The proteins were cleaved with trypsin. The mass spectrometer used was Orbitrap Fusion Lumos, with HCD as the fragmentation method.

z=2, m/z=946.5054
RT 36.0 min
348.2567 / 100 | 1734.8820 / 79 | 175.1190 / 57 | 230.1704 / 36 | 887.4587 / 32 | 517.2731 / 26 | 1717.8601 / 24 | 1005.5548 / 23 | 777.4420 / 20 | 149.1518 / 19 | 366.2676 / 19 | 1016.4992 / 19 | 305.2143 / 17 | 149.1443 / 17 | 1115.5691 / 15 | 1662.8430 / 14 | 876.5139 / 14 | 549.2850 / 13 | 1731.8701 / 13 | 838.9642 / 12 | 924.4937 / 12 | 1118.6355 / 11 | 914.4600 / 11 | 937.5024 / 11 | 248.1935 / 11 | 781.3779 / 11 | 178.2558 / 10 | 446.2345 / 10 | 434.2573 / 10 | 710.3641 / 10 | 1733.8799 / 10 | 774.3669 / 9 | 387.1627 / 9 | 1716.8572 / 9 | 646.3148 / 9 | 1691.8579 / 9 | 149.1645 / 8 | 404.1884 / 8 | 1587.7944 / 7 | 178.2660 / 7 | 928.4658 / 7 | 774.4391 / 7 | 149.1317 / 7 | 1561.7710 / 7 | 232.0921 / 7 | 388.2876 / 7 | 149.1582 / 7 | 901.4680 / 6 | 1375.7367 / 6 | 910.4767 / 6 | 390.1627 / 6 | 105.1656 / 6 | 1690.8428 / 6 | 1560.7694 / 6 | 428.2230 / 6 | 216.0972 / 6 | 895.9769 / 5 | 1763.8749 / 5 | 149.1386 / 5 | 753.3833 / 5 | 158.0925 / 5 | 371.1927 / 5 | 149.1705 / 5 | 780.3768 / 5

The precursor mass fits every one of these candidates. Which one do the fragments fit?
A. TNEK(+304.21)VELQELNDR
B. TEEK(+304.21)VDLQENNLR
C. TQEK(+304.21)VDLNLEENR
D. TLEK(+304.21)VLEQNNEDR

Select A (TNEK(+304.21)VELQELNDR).

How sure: high, 99%
Annotation:
y1: 175.12
y3: 404.19
y4: 517.27
y5: 646.31
y6: 774.37
y7: 887.46
y8: 1016.50
y9: 1115.57
y10++: 774.44
y11++: 838.96
y12++: 895.98
b2: 216.10
b4: 777.44
b5: 876.51
b6: 1005.55
b7: 1118.64
b9: 1375.74
y1-NH3: 158.09
y3-NH3: 387.16
y9-H2O++: 549.29
parent-H2O++: 937.50
ELQ internal: 371.19
tag ion: 305.21